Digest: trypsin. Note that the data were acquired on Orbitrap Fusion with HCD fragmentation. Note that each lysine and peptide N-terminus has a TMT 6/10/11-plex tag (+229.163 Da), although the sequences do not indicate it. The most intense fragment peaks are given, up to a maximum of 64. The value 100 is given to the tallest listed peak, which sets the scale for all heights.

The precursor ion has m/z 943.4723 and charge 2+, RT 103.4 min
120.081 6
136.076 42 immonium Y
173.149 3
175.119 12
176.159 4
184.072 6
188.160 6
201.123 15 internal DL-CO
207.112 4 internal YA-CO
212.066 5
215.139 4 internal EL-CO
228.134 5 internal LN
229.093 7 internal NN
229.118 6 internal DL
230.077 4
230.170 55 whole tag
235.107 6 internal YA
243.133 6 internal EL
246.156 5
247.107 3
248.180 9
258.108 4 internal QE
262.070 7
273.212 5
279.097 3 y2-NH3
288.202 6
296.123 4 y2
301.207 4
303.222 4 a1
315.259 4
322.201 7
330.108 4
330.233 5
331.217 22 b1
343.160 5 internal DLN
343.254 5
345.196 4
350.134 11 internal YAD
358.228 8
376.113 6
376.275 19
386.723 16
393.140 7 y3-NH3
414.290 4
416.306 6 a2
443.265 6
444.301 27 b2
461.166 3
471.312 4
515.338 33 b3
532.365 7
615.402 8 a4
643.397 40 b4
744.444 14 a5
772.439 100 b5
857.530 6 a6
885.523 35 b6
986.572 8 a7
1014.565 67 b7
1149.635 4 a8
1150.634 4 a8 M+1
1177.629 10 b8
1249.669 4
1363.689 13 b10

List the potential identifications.
TIAQELEYADLNNY, probability 0.99

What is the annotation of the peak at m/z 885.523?
Ion: b6. m/z: 885.523. Corresponds to the first 6 residues (TIAQEL), charge 1+.